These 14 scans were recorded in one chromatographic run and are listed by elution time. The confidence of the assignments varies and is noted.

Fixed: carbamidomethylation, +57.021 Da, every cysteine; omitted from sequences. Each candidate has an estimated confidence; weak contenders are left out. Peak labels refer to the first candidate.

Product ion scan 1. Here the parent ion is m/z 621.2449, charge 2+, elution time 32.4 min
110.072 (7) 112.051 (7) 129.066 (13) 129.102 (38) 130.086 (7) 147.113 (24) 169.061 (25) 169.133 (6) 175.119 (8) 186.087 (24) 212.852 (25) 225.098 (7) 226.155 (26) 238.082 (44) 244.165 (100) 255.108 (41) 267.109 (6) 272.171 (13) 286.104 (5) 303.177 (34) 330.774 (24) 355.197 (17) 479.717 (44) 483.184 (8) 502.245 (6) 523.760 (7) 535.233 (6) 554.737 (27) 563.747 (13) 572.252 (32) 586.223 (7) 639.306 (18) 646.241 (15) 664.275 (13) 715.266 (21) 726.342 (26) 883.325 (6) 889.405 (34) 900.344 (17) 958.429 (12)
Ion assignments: imm H (110.072); y1-H2O (129.102); y1-NH3 (130.086); y1 (147.113); b2-NH3 (169.061); b2 (186.087); int. SH (225.098); y2-H2O (226.155); y2 (244.165); b3-H3PO4 (255.108); int. HE (267.109); y3-H2O (355.197); y8-H3PO4^2+ (479.717); int. SHEE (483.184); y4 (502.245); precursor-H3PO4^2+ (572.252); y5 (639.306); y6 (726.342); y7 (889.405); b8-H3PO4 (900.344); y8-H3PO4 (958.429)
Candidate sequences:
1. GQS(ph)YSHEEPK [0.99]
Precursor neutral mass: 1240.475 Da | Stretches of unproven order: G1-Q2

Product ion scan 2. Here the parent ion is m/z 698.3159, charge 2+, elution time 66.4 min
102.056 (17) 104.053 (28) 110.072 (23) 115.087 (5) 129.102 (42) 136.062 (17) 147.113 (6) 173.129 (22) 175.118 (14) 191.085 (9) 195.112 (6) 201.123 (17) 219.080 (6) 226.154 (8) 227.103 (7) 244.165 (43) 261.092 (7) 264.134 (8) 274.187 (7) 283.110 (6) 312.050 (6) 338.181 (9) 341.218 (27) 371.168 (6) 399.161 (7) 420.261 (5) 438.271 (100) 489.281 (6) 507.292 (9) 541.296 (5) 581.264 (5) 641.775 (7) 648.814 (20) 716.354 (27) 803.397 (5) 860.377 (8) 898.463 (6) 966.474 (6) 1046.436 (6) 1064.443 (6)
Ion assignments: imm E (102.056); imm M (104.053); y1-H2O (129.102); y1 (147.113); a2 (173.129); int. SM-CO (191.085); int. PP (195.112); b2 (201.123); int. SM (219.080); y2-H2O (226.154); y2 (244.165); int. ME (261.092); y3 (341.218); y4-H2O (420.261); y4 (438.271); y5-H3PO4 (507.292); y11^2+ (641.775); b8-H3PO4 (860.377)
Candidate sequences:
1. LSMEDSKS(ph)PPPK [0.90]
2. LSMEDS(ph)KSPPPK [0.10]
Precursor neutral mass: 1394.617 Da | Stretches of unproven order: M3-S8

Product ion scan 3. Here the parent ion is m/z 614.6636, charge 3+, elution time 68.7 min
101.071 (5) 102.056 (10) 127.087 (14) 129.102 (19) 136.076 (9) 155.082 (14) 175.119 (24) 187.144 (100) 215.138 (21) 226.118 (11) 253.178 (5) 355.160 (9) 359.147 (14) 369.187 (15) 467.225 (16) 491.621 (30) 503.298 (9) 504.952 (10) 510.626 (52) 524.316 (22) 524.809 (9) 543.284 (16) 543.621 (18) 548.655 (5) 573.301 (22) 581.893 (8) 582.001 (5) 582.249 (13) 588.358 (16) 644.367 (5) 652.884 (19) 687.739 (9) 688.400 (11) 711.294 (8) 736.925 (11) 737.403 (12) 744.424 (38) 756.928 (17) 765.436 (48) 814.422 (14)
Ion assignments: imm E (102.056); int. GP-CO (127.087); int. GP (155.082); y1 (175.119); a2 (187.144); b2 (215.138); int. GPA (226.118); int. GPAE (355.160); y9-H3PO4^2+ (524.316); y14^3+ (543.284); y14^3+ isotope (543.621); y9^2+ (573.301); precursor-H3PO4^3+ (582.001); y10-H3PO4^2+ (588.358); y11-H3PO4^2+ (652.884); y12-H3PO4^2+ (688.400); y13-H3PO4^2+ (736.925); y14-H3PO4^2+ (765.436); y14^2+ (814.422)
Candidate sequences:
1. TLGPAEKPPLRRS(ph)PSR [0.55]
2. TLGPAEKPPLRRSPS(ph)R [0.35]
Precursor neutral mass: 1840.969 Da

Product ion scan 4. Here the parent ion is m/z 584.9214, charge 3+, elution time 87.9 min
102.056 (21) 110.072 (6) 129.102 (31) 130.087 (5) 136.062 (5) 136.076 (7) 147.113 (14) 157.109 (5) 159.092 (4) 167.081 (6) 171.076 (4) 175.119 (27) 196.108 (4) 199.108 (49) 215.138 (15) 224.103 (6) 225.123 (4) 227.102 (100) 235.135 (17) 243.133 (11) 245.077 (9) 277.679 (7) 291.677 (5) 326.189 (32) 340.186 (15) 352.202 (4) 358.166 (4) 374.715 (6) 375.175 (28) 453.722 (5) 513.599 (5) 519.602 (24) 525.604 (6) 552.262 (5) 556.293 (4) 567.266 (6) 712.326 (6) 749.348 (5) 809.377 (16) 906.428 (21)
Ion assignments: imm E (102.056); imm Y (136.076); b2^2+ (157.109); y1 (175.119); b4-H3PO4^2+ (235.135); b5-H3PO4^2+ (291.677); b6-H3PO4^2+ (375.175); y8^2+ (453.722); precursor-H3PO4^3+ (552.262); y6 (712.326); b6-H3PO4 (749.348); y7 (809.377); y8 (906.428)
Candidate sequences:
1. RRSS(ph)LS(ph)PPSSAYER [0.55]
2. RRS(ph)SLS(ph)PPSSAYER [0.40]
Precursor neutral mass: 1751.742 Da

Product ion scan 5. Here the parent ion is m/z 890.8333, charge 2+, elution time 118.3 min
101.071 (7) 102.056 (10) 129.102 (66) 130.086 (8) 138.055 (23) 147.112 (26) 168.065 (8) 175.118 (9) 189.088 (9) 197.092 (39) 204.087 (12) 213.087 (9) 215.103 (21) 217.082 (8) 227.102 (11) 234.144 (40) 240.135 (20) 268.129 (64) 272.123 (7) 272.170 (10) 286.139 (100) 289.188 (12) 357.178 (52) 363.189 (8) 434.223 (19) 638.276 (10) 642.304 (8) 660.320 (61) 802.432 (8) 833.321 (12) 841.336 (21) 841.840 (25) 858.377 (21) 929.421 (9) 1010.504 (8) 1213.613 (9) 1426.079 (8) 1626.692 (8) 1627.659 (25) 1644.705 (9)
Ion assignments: imm E (102.056); y1-H2O (129.102); y1-NH3 (130.086); y1 (147.112); int. ES-CO (189.088); b2-H2O (197.092); b2 (215.103); int. ES (217.082); int. EP (227.102); y2 (234.144); b3-H2O (268.129); int. AAE (272.123); b3 (286.139); b4 (357.178); y3 (363.189); y4 (434.223); y6-H2O (642.304); y6 (660.320); precursor-H3PO4^2+ (841.840); y8-H3PO4 (858.377); y9-H3PO4 (929.421)
Candidate sequences:
1. (ac)-ATAAET(ph)SAS(ph)EPEAESK [0.55]
2. (ac)-ATAAETS(ph)AS(ph)EPEAESK [0.45]
Precursor neutral mass: 1779.652 Da

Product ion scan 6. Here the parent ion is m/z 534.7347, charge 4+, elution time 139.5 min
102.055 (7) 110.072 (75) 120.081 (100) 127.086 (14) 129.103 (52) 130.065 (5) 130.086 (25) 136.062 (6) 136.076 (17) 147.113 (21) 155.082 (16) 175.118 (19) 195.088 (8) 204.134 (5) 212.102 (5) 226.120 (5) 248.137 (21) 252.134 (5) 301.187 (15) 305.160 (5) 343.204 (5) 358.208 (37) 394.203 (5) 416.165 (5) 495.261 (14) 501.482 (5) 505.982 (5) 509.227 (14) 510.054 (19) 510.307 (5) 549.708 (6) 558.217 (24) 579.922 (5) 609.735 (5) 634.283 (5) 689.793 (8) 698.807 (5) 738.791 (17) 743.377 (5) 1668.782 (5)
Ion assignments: imm H (110.072); imm F (120.081); int. GP-CO (127.086); y1-H2O (129.103); y1-NH3 (130.086); y1 (147.113); int. GP (155.082); int. HG (195.088); y2 (204.134); int. GPG (212.102); y5^2+ (248.137); y3 (301.187); y4 (358.208); b7-H3PO4^2+ (394.203); b10^3+ (416.165); b9-H3PO4^2+ (509.227); b9-NH3^2+ (549.708); b9^2+ (558.217); b12-H3PO4^2+ (698.807); b12-H2O^2+ (738.791); y7 (743.377)
Candidate sequences:
1. NS(ph)GFRRSDDMFTFHGPGK [0.55]
2. NSGFRRS(ph)DDMFTFHGPGK [0.40]
Precursor neutral mass: 2134.910 Da

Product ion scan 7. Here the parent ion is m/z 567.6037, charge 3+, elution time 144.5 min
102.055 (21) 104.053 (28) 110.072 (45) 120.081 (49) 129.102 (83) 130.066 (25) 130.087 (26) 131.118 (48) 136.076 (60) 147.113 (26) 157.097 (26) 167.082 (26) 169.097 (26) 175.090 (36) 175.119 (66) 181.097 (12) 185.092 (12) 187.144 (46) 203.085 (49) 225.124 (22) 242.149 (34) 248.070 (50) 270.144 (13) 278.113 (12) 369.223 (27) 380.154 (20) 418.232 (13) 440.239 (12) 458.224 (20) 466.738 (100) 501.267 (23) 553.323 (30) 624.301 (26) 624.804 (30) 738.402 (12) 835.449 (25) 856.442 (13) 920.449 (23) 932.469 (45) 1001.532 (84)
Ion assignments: imm H (110.072); y1 (175.119); b2-NH3 (225.124); b2 (242.149); y7^2+ (418.232); y3 (440.239); y9-H3PO4^2+ (501.267); y4 (553.323); y6 (738.402); y7 (835.449); y9-H3PO4 (1001.532)
Candidate sequences:
1. IQSCIPS(ph)PGQLQHR [0.99]
Precursor neutral mass: 1699.789 Da | Stretches of unproven order: I1-Q2, S3-S7, G9-Q10, Q12-H13

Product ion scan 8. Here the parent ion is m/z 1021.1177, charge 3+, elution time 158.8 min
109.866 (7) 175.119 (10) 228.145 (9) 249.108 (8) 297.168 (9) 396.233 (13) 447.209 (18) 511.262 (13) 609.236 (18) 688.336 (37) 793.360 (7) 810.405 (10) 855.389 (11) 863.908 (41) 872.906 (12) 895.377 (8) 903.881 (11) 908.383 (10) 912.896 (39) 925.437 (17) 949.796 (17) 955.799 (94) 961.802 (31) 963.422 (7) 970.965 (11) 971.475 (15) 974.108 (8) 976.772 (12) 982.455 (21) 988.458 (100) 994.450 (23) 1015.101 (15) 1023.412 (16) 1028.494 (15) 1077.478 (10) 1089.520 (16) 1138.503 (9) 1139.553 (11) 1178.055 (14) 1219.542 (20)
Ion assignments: y1 (175.119); b2 (228.145); b3-H3PO4 (297.168); b4-H3PO4 (396.233); b5-H3PO4 (511.262); b5 (609.236); y7 (688.336); b7 (793.360); b8-H3PO4 (810.405); y18-H3PO4^2+ (863.908); y18-H2O^2+ (903.881); b8 (908.383); y18^2+ (912.896); b9-H3PO4 (925.437); y19^2+ (963.422); y20-H3PO4^2+ (970.965); y20-H3PO4^2+ isotope (971.475); precursor-H3PO4^3+ (988.458); precursor-H2O^3+ (1015.101); b9 (1023.412); y21-H3PO4^2+ (1028.494); y21^2+ (1077.478); b22-H3PO4^2+ (1138.503); y24-H3PO4^2+ (1178.055); b11-H2O (1219.542)
Candidate sequences:
1. ARS(ph)VDALDDLTPPSTAESGSRS(ph)PTSNGGR [0.75]
2. another sequence or form [0.25]
Precursor neutral mass: 3060.331 Da

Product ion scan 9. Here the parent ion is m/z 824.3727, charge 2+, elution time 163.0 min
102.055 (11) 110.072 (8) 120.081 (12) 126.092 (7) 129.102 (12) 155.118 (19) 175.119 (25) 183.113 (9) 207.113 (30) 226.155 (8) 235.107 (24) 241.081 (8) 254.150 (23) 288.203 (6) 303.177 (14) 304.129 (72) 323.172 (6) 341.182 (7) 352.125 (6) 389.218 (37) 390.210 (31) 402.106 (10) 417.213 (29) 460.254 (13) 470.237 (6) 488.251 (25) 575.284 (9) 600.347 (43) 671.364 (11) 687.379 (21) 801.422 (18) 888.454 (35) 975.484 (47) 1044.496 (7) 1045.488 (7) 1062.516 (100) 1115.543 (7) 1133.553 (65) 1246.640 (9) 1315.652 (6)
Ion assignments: imm F (120.081); y1 (175.119); a2 (207.113); b2 (235.107); y2 (303.177); b3-H3PO4 (304.129); int. S(ph)LA (352.125); y3 (390.210); b3 (402.106); b4-H3PO4 (417.213); y9^2+ (488.251); b6-H3PO4 (575.284); y5 (600.347); y6 (687.379); y7 (801.422); y8 (888.454); y9 (975.484); y10-NH3 (1045.488); y10 (1062.516); y11-H2O (1115.543); y11 (1133.553); y12 (1246.640); y13-H3PO4 (1315.652)
Candidate sequences:
1. SFS(ph)LASSSNSPISQR [0.98]
Precursor neutral mass: 1646.731 Da | Stretches of unproven order: S1-F2, P11-I12

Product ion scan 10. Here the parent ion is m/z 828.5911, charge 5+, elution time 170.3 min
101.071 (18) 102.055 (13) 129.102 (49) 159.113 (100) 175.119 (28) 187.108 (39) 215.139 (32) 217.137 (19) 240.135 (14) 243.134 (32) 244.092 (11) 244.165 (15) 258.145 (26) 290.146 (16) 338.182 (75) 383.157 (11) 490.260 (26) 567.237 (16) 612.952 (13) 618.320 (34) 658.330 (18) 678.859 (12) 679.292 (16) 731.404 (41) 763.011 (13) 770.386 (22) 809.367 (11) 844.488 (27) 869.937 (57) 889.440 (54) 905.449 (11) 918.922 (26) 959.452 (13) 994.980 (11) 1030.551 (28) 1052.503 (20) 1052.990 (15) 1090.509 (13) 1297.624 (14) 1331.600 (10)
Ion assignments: imm Q (101.071); imm E (102.055); a2 (159.113); y1 (175.119); b2 (187.108); int. EL-CO (215.139); b3-H2O (240.135); int. EL (243.134); int. QD (244.092); b3 (258.145); y2 (338.182); y15^3+ (612.952); y11^2+ (678.859); y15-H3PO4^2+ (869.937); y7 (889.440); y16-H3PO4^2+ (905.449); y15^2+ (918.922); b18^2+ (994.980); b19^2+ (1052.503); y28^3+ (1090.509)
Candidate sequences:
1. SVAMQQKPTAYVRPMDGQDQAPSES(ph)PELKPLPEDYR [0.75]
2. SVAMQQKPTAYVRPMDGQDQAPS(ph)ESPELKPLPEDYR [0.15]
Precursor neutral mass: 4137.919 Da

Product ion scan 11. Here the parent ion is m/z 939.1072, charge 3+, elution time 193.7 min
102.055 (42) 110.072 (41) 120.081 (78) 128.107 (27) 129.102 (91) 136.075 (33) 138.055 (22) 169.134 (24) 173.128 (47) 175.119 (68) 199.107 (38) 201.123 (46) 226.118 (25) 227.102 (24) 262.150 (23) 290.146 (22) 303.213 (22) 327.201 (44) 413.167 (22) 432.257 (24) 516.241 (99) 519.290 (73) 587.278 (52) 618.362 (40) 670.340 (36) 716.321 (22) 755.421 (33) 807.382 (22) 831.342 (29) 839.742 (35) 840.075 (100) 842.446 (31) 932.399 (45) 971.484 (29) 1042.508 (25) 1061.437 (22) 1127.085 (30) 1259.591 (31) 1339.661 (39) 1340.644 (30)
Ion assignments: imm E (102.055); imm H (110.072); imm Y (136.075); a2 (173.128); y1 (175.119); b2 (201.123); y2 (262.150); int. PTK (327.201); y4 (432.257); y5 (519.290); y6 (618.362); y13-H3PO4^2+ (670.340); y7 (755.421); y8 (842.446); y9 (971.484); y13-H3PO4 (1339.661)
Candidate sequences:
1. VTPTKESYTEEIVS(ph)EAESHVSGISR [0.95]
Precursor neutral mass: 2814.300 Da | Stretches of unproven order: V1-T2, P3-A16, G22-I23

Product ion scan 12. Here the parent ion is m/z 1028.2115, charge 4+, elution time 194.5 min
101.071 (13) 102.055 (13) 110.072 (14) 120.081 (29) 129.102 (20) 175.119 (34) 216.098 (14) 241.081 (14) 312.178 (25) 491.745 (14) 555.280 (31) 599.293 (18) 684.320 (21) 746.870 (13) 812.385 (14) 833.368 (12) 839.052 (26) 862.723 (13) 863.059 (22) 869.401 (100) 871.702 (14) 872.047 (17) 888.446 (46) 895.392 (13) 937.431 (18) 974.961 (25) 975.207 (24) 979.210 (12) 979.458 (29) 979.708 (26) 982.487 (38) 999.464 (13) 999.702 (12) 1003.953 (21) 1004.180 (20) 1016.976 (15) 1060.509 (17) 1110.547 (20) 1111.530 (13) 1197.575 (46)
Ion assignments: imm Q (101.071); imm E (102.055); imm H (110.072); y1 (175.119); int. SQ (216.098); y2 (312.178); y8^2+ (491.745); y4 (555.280); y10^2+ (599.293); y5 (684.320); y6 (812.385); y7 (869.401); b16-H3PO4^2+ (888.446); b16^2+ (937.431); y8 (982.487); b18-H3PO4^2+ (1016.976); b19-H3PO4^2+ (1060.509); y9 (1110.547); y10 (1197.575)
Candidate sequences:
1. S(ph)ASQDRLEEVAAPRPWPCSTS(ph)QDALSQLGQEGWHR [0.20]
2. SAS(ph)QDRLEEVAAPRPWPCSTS(ph)QDALSQLGQEGWHR [0.15]
3. S(ph)ASQDRLEEVAAPRPWPCS(ph)TSQDALSQLGQEGWHR [0.15]
4. SAS(ph)QDRLEEVAAPRPWPCS(ph)TSQDALSQLGQEGWHR [0.15]
5. another sequence or form [0.35]
Precursor neutral mass: 4108.817 Da

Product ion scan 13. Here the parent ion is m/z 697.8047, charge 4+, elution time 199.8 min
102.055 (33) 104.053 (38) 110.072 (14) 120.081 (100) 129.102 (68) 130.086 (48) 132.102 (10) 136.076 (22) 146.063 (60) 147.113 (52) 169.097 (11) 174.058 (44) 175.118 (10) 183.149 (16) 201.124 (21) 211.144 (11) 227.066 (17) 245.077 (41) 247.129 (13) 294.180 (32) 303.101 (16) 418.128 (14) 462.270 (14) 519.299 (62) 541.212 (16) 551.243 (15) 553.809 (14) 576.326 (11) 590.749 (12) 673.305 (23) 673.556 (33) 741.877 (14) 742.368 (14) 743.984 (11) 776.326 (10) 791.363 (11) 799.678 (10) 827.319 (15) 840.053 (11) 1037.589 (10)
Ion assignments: imm E (102.055); imm M (104.053); imm F (120.081); y1-H2O (129.102); y1-NH3 (130.086); y1 (147.113); int. PA (169.097); int. PL-CO (183.149); int. PL (211.144); int. ED-H2O (227.066); int. ED (245.077); y2 (294.180); y4 (462.270); y9^2+ (519.299); y10-H3PO4^2+ (553.809); int. PPRPQ (576.326); precursor-H3PO4^4+ (673.305); precursor-H3PO4^4+ isotope (673.556); y14-H3PO4^2+ (741.877); y9 (1037.589)
Candidate sequences:
1. MEDLDQS(ph)PLVSSSDS(ph)PPRPQPAFK [0.75]
2. another sequence or form [0.25]
Precursor neutral mass: 2787.190 Da

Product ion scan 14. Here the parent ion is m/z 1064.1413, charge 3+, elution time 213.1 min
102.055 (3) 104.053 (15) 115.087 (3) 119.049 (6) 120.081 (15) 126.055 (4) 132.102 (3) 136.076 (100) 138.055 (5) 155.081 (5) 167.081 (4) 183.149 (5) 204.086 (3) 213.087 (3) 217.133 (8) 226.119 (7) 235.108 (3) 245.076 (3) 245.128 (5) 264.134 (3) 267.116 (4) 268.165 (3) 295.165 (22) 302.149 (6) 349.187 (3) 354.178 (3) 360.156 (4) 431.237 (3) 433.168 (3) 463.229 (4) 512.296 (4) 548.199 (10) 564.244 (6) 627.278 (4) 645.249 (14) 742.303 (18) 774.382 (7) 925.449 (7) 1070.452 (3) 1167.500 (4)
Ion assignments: imm M (104.053); imm F (120.081); y1 (132.102); imm Y (136.076); int. GP (155.081); int. DP (213.087); int. PF-CO (217.133); a2 (235.108); int. PF (245.128); int. GPI (268.165); y2 (295.165); int. PFG (302.149); int. PPGP (349.187); b3 (360.156); int. PDHL (463.229); int. PGYDD (548.199); b5 (564.244); int. PPPGYD (627.278); int. PPGYDD (645.249); b7 (774.382); y9 (1070.452); y10 (1167.500)
Candidate sequences:
1. FDPFGPIGTS(ph)PPGPNPDHLPPPGYDDMYL [0.80]
2. FDPFGPIGT(ph)SPPGPNPDHLPPPGYDDMYL [0.10]
Precursor neutral mass: 3189.402 Da

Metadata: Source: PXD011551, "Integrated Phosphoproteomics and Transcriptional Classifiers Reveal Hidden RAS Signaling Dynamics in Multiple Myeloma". The origin of the sample is Homo sapiens. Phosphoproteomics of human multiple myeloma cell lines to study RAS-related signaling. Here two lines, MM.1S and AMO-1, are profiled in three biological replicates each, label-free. Recorded for this sample: health: multiple myeloma; strain: AMO-1; extract: phosphopeptide enrichment (Fe3+-IMAC). The protein sample was treated with trypsin for digestion. Fragmentation was carried out by HCD, with Q Exactive Plus as the instrument.